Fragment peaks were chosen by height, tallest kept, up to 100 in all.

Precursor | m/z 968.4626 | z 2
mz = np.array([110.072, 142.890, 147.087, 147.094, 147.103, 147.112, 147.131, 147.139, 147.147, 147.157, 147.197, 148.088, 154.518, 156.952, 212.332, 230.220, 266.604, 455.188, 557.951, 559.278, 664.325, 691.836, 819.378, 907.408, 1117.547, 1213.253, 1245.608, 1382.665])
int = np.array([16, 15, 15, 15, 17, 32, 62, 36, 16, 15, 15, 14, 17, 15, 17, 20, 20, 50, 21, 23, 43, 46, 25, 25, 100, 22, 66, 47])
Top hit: (-17.03)-QGTNAVHGAPLGADETASTR
Estimated probability: 90%
Modified residues: cyclisation to pyroglutamate on the N-terminus; Elemental formula: C79H126N26O31; Bond coverage: 6 of 19; Organism: Streptococcus pneumoniae
What each peak is:
- y6+, 664.325
- y9+, 907.408
- y11+, 1117.547
- y11++, 559.278
- y13+, 1245.608
- y14+, 1382.665
- y14++, 691.836
- b5+, 455.188
- b9+, 819.378
- imm. H, 110.072

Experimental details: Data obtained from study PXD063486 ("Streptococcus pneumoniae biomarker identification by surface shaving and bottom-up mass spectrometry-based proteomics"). Sample from Streptococcus pneumoniae. Proteins were proteolysed with trypsin.